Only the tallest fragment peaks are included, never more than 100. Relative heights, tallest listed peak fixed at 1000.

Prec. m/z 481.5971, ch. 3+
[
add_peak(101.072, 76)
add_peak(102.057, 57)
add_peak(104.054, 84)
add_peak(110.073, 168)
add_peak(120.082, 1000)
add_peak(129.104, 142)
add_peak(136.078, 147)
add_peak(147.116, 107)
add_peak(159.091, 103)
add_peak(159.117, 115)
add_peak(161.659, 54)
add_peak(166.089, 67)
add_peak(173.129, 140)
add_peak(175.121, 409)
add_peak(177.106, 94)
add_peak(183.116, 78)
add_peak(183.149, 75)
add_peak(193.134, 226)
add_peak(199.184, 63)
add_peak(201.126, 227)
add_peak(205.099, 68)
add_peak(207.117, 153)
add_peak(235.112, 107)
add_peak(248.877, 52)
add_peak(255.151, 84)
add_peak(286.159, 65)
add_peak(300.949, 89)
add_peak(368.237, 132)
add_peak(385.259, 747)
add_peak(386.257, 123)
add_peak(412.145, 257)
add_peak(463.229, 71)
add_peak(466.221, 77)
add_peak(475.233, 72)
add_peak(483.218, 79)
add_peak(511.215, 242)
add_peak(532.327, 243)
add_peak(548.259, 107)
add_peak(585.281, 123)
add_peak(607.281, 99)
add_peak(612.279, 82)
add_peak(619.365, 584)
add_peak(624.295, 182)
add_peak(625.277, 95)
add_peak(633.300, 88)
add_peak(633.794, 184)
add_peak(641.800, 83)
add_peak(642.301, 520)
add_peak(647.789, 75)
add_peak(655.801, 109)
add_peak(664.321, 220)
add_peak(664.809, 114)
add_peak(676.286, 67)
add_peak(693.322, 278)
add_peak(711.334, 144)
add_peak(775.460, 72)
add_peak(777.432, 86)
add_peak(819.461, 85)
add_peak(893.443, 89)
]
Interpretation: C[+57.0215]NHVLSLSFPIR
Conf.: 0.99
Lower-ranked matches: -
Molecular formula: C64H103N19O17S
Bonds covered: 8 of 11
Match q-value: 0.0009
Observed mass: 1441.769 Da
Termini: one end was not made by the enzyme
Fragment annotation: y1 = 175.121, y3 = 385.259, y3(2+) = 193.134, y4 = 532.327, y5 = 619.365, b3 = 412.145, b4 = 511.215, b5 = 624.295, b6 = 711.334, y3-NH3 = 368.237, b5-NH3 = 607.281, b6-H2O = 693.322, b8-H2O = 893.443, a4 = 483.218, int(LS-CO) = 173.129, int(LS-H2O) = 183.116, int(LS) = 201.126, int(SF-CO) = 207.117, int(SF) = 235.112, imm H = 110.073, imm F = 120.082

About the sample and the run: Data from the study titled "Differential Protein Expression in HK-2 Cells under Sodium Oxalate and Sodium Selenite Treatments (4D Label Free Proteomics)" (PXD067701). The sample was obtained from Homo sapiens. Urea lysis, FASP trypsin digestion; nanoLC (EASY nLC 1200, 30 cm C18, 150 min gradient) on Q Exactive HF-X, data-dependent acquisition, HCD top 60. Sample conditions: strain: HK-2; material: cells. The digesting enzyme was trypsin. Peptides were fragmented with HCD.